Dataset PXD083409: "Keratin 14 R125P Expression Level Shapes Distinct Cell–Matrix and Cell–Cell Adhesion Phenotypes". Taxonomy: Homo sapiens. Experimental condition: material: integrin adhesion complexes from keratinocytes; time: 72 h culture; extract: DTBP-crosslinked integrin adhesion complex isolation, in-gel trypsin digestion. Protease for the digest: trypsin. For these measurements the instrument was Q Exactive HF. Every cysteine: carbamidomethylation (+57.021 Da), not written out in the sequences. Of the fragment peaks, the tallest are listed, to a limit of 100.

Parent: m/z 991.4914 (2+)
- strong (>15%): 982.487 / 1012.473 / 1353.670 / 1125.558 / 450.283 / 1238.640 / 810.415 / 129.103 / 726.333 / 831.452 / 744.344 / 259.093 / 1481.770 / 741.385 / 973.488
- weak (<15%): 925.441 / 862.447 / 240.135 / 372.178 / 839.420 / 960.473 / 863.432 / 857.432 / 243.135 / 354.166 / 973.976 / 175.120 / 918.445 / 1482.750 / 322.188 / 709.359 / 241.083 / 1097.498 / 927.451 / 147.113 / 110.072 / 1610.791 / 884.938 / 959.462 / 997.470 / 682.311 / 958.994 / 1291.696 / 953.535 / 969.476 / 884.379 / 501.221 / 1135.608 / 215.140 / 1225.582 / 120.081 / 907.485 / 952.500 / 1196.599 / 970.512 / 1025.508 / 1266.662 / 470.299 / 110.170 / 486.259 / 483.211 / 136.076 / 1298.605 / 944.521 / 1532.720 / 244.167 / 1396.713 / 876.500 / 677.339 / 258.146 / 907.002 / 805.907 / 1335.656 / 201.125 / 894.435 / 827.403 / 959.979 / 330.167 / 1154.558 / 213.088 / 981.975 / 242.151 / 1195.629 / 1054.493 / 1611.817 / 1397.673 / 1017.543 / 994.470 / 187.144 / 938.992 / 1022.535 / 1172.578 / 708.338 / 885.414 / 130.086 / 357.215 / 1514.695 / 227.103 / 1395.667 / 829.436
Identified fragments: 120.081 immonium F | 129.103 y1-H2O | 130.086 y1-NH3 | 147.113 y1 | 201.125 internal IS | 215.140 internal LE-CO | 240.135 internal EK-H2O | 241.083 b2-H2O | 243.135 internal LE | 258.146 internal EK | 259.093 b2 | 354.166 b3-H2O | 357.215 internal KDI | 372.178 b3 | 450.283 y3 | 470.299 internal KDII | 483.211 b4-H2O | 486.259 internal DLEK | 501.221 b4 | 677.339 y12^2+ | 709.359 y6 | 726.333 b6-H2O | 741.385 y13^2+ | 744.344 b6 | 805.907 y14^2+ | 810.415 y7 | 829.436 a7 | 839.420 b7-H2O | 857.432 b7 | 862.447 y15^2+ | 918.445 b16^2+ | 925.441 y8 | 952.500 b8-H2O | 970.512 b8 | 982.487 precursor-H2O^2+ | 994.470 y9-H2O | 1012.473 y9 | 1125.558 y10 | 1154.558 b10-H2O | 1172.578 b10 | 1238.640 y11 | 1335.656 y12-H2O | 1353.670 y12 | 1481.770 y13 | 1514.695 b14-H2O
Sequences that fit:
#1 (+42.01)-TDLEKDIISDTSGDFRK (confidence 0.55)
Neutral mass: 1980.968 Da